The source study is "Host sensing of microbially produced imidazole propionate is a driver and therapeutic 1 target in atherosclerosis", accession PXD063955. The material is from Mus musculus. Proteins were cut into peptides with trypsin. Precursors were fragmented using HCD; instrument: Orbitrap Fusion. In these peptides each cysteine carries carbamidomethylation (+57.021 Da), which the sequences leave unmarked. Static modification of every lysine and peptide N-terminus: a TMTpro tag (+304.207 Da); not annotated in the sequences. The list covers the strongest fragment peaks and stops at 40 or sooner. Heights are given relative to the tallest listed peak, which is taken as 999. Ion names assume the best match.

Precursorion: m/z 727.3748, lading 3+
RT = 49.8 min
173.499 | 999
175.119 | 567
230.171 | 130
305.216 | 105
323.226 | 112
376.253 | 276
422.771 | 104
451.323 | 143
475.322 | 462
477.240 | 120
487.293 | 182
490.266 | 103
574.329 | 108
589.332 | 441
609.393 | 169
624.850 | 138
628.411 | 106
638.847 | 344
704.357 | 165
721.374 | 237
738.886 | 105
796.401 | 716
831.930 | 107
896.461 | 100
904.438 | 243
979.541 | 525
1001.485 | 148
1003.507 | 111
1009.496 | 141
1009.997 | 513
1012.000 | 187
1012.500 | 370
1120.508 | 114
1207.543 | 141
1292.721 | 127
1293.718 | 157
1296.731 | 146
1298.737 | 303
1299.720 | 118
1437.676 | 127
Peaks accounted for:
| m/z | ion |
|---|---|
| 175.119 | y1 |
| 490.266 | y4 |
| 589.332 | y5 |
| 704.357 | y6 |
| 904.438 | y8 |
| 1120.508 | y10 |
| 1207.543 | y11 |
| 323.226 | b3++ |
| 422.771 | b5++ |
| 487.293 | b6++ |
| 574.329 | b8++ |
| 638.847 | b9++ |
| 738.886 | b11++ |
| 796.401 | b12++ |
| 896.461 | b14++ |
| 1003.507 | b16++ |
| 628.411 | b3-NH3 |
| 721.374 | parent-H2O+++ |
| 305.216 | cleaved tag |
Candidate: RLAAQESSEAEDVTVDR
Conf.: 0.99
Elemental formula: C83[13C]7H151N25[15N]2O35
Calculated mass: 2179.1041 Da
Mass error: -0.7 ppm
Share of listed intensity explained: 43%
Bond coverage: 11 of 16
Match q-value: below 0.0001
Source protein: WASH complex subunit 2 (Washc2, Q6PGL7)
Protein positions: 1042-1058
Precursor neutral mass: 2179.103 Da